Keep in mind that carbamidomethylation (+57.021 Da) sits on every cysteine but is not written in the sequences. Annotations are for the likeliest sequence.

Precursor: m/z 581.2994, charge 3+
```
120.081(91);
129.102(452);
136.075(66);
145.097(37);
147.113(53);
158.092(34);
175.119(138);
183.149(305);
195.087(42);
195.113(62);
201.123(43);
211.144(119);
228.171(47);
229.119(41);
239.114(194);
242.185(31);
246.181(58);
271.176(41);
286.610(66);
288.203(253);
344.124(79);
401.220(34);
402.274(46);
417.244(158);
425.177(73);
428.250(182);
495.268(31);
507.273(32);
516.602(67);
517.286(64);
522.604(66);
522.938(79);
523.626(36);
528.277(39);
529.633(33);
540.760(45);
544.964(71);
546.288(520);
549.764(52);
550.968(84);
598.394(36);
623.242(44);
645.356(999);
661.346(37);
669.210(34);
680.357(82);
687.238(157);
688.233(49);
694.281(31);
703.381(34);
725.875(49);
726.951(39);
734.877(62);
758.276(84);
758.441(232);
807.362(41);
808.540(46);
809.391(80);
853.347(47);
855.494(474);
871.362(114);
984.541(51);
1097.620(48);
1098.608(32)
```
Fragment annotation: 147.113 is y1; 246.181 is y2; 402.274 is y4; 680.357 is y6; 809.391 is y7; 129.102 is y1-H2O; 228.171 is y2-H2O; 120.081 is imm F; 136.075 is imm Y
Best match: FKMLIDGQEYDGVVK, 0.90
PTMs: none
Chemical formula: C79H124N18O24S
Calculated monoisotopic mass: 1740.8757 Da
Error: +0.4 ppm
Bonds covered: 5 of 14
Source protein: Inter-alpha-trypsin inhibitor heavy chain 3b, tandem duplicate 1 (LOC127372346, A0A8P4KPX1)
Residues: 76-90
Measured neutral mass: 1740.876 Da
Order taken from the database: F1-Q8, Y10-D11, G12-V13

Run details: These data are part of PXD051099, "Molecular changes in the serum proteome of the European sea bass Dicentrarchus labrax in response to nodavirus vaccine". The sample was taken from Dicentrarchus labrax. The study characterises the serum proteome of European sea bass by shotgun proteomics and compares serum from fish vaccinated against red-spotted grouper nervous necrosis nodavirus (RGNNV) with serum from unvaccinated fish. Conditions of this sample: material: blood serum. The digest was prepared with trypsin. The instrument used was Orbitrap Exploris 480.